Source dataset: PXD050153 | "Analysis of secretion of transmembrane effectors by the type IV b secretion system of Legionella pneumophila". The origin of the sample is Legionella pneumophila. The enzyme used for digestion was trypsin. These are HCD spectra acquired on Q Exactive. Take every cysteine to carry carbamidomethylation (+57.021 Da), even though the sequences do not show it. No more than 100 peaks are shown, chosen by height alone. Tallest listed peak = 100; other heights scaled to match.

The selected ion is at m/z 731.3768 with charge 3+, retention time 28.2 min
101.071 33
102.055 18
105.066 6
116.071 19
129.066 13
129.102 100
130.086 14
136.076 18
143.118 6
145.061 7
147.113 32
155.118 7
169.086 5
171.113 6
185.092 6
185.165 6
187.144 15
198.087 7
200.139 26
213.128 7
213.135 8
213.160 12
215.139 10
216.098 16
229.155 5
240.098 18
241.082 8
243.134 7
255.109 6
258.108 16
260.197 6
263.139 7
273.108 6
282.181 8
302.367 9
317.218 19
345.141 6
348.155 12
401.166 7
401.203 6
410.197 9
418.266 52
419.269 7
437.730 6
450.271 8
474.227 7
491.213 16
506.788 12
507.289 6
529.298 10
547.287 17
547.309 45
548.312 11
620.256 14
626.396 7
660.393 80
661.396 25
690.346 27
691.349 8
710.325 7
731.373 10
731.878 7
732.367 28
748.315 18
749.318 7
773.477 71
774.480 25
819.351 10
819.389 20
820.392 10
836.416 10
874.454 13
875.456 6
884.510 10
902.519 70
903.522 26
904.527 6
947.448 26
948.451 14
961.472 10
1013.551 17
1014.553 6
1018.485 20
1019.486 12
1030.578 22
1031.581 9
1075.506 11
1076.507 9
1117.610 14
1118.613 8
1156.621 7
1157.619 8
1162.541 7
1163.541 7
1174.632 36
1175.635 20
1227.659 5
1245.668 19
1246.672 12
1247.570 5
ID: KAPSYE(+14.02)EQAGSQELLETGIK
Reliability: 0.90
Precursor mass error: +3.5 ppm
Share of listed intensity explained: 85%
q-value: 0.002
Peak annotations: y1 +K = 147.113, y2 +I = 260.197, y3 +G = 317.218, y4 +T = 418.266, y5 +E = 547.309, y6 +L = 660.393, y7 +L = 773.477, y8 +E = 902.519, y9 +Q = 1030.578, y10 +S = 1117.610, y11 +G = 1174.632, y12 +A = 1245.668, b2 +KA = 200.139, b5 +PSY = 547.287, b6 +E(+14.02) = 690.346, b7 +E = 819.389, b7^2 = 410.197, b8 +Q = 947.448, b8^2 = 474.227, b9 +A = 1018.485, b10 +G = 1075.506, b11 +S = 1162.541, b13^2 +QE = 710.325, y1-H2O = 129.102, y1-NH3 = 130.086, y5-H2O = 529.298, y8-H2O = 884.510, y9-NH3 = 1013.551, y9-H2O^2 = 506.788, y11-H2O = 1156.621, y12-H2O = 1227.659, prec^3 = 731.373, int AG = 129.066, int GI-CO = 143.118, int GS = 145.061, int GI = 171.113, int PS = 185.092, int SQ-H2O = 198.087, int EL-CO = 215.139, int SQ = 216.098, int EQ-H2O = 240.098, int EL = 243.134, int EQ = 258.108, int E(+14.02)E = 273.108, int SQE = 345.141, int PSY = 348.155, int E(+14.02)EQ = 401.166, int LETG = 401.203, int PSYE(+14.02) = 491.213, int PSYE(+14.02)E = 620.256, int PSYE(+14.02)EQ = 748.315, immonium Q = 101.071, immonium E = 102.055, immonium Y = 136.076, y4 M+1 = 419.269, y9-H2O^2 M+1 = 507.289, y5 M+1 = 548.312, y6 M+1 = 661.396, b6 M+1 = 691.349, int PSYE(+14.02)EQ M+1 = 749.318, y7 M+1 = 774.480, b7 M+1 = 820.392, y8 M+1 = 903.522, y8 M+2 = 904.527, b8 M+1 = 948.451, y9-NH3 M+1 = 1014.553, b9 M+1 = 1019.486, y9 M+1 = 1031.581, b10 M+1 = 1076.507, y10 M+1 = 1118.613, y11-H2O M+1 = 1157.619, b11 M+1 = 1163.541, y11 M+1 = 1175.635, y12 M+1 = 1246.672